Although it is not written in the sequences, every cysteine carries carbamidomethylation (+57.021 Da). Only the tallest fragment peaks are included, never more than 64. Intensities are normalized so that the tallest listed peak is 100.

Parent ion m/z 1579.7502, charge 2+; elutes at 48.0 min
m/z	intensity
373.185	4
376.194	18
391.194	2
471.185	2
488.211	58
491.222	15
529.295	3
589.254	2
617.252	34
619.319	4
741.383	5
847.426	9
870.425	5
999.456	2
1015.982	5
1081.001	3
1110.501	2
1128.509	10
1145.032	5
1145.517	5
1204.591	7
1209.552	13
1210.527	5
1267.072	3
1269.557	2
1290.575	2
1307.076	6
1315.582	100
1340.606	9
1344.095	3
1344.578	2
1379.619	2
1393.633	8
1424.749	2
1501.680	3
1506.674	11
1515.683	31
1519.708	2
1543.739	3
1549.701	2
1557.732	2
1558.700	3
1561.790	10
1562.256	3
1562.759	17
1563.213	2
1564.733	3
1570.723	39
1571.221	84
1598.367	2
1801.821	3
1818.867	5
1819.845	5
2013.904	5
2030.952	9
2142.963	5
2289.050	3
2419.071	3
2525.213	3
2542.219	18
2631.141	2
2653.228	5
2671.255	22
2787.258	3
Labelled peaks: 529.295: y(5), 741.383: y(7) +PD, 870.425: y(8) +E, 999.456: y(9) +E, 1128.509: y(10) +E, 1818.867: y(16), 2542.219: y(25), 2671.255: y(26) +E, 1501.680: y(29)++ +SED, 373.185: b(3) +RSE, 488.211: b(4) +D, 617.252: b(5) +E, 1269.557: b(13), 1340.606: b(14) +A, 2030.952: b(20), 1015.982: b(20)++, 2289.050: b(22) +EE, 1145.032: b(22)++, 1209.552: b(23)++ +E, 1315.582: b(25)++ +PD, 1344.095: b(26)++ +G, 1393.633: b(27)++ +V, 1506.674: b(29)++ +PE, 1110.501: y(10)-H2O, 1801.821: y(16)-NH3, 2525.213: y(25)-NH3, 2653.228: y(26)-H2O, 471.185: b(4)-NH3, 2013.904: b(20)-NH3, 2142.963: b(21)-NH3, 1307.076: b(25)-NH3++, 589.254: a(5), 1570.723: precursor-H2O++, 1571.221: precursor-NH3++
Peptide call: RSEDEPPAASASAAPPPQRDEEEPDGVPEK (prob. 90%)
Elemental formula: C131H204N38O53; Theoretical neutral mass: 3157.4436 Da; Mass error: +13.4 ppm; Matched intensity: 74%; Source protein: PRKC apoptosis WT1 regulator protein (PAWR, Q96IZ0); Location: 107-136; Neutral mass: 3157.486 Da

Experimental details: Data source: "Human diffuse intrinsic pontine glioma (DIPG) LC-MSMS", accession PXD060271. Sample origin: Homo sapiens. The protein sample was treated with trypsin for digestion. Instrument and fragmentation method: Q Exactive HF, HCD.